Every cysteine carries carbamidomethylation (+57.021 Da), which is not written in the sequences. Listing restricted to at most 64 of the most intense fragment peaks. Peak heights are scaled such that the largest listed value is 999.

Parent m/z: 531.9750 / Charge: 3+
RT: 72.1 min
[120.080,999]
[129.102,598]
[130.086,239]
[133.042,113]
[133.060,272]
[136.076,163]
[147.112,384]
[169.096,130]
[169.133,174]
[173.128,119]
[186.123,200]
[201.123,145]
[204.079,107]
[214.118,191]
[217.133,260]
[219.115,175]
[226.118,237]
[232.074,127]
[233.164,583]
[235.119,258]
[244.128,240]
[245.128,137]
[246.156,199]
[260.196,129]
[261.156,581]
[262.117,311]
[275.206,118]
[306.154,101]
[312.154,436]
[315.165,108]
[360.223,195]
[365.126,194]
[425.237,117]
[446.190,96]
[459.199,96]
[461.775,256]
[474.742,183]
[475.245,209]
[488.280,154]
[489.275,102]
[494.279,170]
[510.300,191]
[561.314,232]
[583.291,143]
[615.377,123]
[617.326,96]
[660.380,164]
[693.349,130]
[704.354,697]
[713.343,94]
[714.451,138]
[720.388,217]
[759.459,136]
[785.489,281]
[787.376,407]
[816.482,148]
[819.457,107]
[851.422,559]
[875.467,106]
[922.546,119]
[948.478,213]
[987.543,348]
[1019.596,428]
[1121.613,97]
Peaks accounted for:
147.112	y1
360.223	y3
615.377	y6
714.451	y7
785.489	y8
922.546	y9
461.775	y9++
1019.596	y10
510.300	y10++
494.279	y14+++
261.156	b2
129.102	y1-H2O
130.086	y1-NH3
244.128	y2-NH3
233.164	a2
306.154	PHA internal
315.165	NVT internal
561.314	PHAVGV internal
120.080	imm. F
ID: IFNVTPHAVGVVVNK
Posterior probability: 0.99
Modified residues: none | Formula: C74H120N20O19 | Theoretical neutral mass: 1592.9039 Da | Precursor mass error: -0.4 ppm | Cleavages seen: 9 of 14 | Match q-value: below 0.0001 | Protein: Large ribosomal subunit protein eL21 (MEDL_38695, A0A8S3T170) | Protein positions: 64-78

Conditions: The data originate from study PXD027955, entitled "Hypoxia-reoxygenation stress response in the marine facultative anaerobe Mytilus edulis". Sample organism: Mytilus edulis. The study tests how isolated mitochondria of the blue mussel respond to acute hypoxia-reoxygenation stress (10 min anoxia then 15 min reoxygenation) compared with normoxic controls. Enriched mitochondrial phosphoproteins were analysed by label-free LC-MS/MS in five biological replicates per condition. Proteolysis was carried out with trypsin. Note that the instrument was Q Exactive.